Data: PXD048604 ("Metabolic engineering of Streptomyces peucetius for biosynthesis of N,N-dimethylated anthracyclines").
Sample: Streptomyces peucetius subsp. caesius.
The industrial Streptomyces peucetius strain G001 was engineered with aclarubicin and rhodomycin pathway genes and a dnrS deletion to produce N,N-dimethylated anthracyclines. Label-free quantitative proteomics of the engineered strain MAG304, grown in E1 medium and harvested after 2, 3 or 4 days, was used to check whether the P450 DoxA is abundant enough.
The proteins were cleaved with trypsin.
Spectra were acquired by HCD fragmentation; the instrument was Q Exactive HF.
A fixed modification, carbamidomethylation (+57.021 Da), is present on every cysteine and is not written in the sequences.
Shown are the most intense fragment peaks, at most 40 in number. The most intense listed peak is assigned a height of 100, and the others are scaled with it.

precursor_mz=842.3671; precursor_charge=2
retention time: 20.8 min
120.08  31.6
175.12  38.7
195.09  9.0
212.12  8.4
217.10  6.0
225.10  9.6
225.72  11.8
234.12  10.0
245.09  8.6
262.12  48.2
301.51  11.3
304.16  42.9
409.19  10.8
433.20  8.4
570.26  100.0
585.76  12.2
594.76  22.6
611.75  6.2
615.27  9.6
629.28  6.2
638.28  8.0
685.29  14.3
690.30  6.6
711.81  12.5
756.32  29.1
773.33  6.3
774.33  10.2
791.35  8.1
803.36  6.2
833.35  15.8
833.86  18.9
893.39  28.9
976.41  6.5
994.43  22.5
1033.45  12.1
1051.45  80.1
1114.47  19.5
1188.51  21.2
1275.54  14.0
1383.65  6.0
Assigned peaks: 175.12 -> y1, 304.16 -> y2, 433.20 -> y3, 570.26 -> y4, 685.29 -> y5, 756.32 -> y6, 893.39 -> y7, 994.43 -> y8, 1051.45 -> y9, 1188.51 -> y10, 594.76 -> y10(2+), 1275.54 -> y11, 638.28 -> y11(2+), 711.81 -> y12(2+), 262.12 -> b2, 409.19 -> b3, 690.30 -> b6, 791.35 -> b7, 1114.47 -> b10, 976.41 -> y8-18, 1033.45 -> y9-18, 585.76 -> y10-18(2+), 629.28 -> y11-18(2+), 245.09 -> b2-17, 615.27 -> b5-18, 773.33 -> b7-18, 774.33 -> b7-17, 234.12 -> a2, 833.35 -> precursor-18(2+), 833.86 -> precursor-17(2+), 195.09 -> int(HG), 225.10 -> int(SH), 120.08 -> immonium F
Hits:
1. FNFSHGTHADHEER [99%]
PTMs: none
Molecular formula: C72H98N24O24
Calculated monoisotopic mass: 1682.7186 Da
Error: +0.6 ppm
Intensity explained: 93%
Cleavages seen: 12 of 13
Precursor neutral mass: 1682.720 Da
Order taken from the database: F1-N2